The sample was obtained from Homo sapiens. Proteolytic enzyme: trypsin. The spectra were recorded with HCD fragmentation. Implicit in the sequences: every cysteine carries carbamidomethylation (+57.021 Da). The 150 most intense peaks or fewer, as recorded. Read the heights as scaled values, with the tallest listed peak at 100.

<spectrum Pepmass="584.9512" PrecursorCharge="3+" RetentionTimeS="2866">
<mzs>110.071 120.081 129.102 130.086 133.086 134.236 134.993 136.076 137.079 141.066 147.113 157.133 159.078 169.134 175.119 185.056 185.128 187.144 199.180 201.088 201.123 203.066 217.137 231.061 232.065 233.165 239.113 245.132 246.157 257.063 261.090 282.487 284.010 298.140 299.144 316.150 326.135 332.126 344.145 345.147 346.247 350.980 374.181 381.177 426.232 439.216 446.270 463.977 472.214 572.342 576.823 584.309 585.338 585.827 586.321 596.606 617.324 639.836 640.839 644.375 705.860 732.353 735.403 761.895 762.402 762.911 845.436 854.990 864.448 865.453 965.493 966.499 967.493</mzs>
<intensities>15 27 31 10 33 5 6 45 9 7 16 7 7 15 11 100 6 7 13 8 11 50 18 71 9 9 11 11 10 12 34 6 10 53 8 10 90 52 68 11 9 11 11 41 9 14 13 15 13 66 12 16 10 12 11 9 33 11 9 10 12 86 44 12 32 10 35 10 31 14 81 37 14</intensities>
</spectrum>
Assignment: DDLMEALTEYPEAKK, 0.99
Mods: none
From protein: Cyclic nucleotide-gated channel alpha-3 (CNGA3, Q16281)
Location: 582-596
Fragment ions: b3-H2O 326.135, y8 965.493, b2 231.061, b3 344.145, y5 572.342, PEA internal 298.140, MEA internal 332.126, a2 203.066, imm(Y) 136.076, y6 735.403, y8 isotope 966.499, ME internal 261.090, y7 864.448, y1-H2O 129.102, LM-CO internal 217.137, y1 147.113, y7 isotope 865.453, y13 2+ 761.895, b3 isotope 345.147, LM internal 245.132, y11 2+ 639.836, y1-NH3 130.086, a3 316.150, y3 346.247, b2 isotope 232.065, imm(Y) isotope 137.079, PEAK internal 426.232, PEA internal isotope 299.144, EA internal 201.088, AL-CO internal 157.133, AL internal 185.128